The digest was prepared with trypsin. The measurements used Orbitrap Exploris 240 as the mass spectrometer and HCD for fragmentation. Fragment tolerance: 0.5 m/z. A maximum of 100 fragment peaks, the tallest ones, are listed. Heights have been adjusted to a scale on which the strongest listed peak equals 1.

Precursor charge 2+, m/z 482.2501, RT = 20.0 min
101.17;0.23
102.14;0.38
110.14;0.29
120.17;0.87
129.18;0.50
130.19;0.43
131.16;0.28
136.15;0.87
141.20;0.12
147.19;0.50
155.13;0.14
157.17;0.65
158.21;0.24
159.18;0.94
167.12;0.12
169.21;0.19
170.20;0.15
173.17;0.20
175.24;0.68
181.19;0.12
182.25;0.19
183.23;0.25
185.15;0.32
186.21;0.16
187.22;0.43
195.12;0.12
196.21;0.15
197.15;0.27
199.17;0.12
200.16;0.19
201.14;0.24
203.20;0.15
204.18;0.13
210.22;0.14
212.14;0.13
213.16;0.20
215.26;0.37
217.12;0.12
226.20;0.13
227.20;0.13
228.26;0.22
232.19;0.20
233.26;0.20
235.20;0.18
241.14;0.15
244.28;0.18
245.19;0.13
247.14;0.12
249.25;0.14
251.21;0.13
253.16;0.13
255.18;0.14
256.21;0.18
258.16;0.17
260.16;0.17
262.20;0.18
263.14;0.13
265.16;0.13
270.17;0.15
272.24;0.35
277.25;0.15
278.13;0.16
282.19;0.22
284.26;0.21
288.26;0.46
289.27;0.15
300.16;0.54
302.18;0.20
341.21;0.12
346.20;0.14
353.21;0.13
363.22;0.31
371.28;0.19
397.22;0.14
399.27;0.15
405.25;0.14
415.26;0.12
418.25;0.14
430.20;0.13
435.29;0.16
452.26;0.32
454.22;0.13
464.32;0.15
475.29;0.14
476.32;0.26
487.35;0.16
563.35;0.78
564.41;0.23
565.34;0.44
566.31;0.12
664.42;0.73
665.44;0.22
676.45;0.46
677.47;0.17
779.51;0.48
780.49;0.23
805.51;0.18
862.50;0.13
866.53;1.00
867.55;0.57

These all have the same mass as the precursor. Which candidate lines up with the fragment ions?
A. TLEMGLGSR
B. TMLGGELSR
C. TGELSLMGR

C. The counts of b and y ions that match are 7 for A, 5 for B and 11 for C.

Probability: 0.99
Peak annotations: 159.18 is b_2, 563.35 is y_5, 175.24 is y_1, 157.17 is y_1-H2O, 676.45 is y_6, 288.26 is b_3, 363.22 is y_3, 476.32 is y_4, 564.41 is y_5 M+1, 232.19 is y_2, 805.51 is y_7, 260.16 is a_3, 677.47 is y_6 M+1, 270.17 is b_3-H2O, 346.20 is y_3-NH3, 862.50 is y_8, 141.20 is b_2-H2O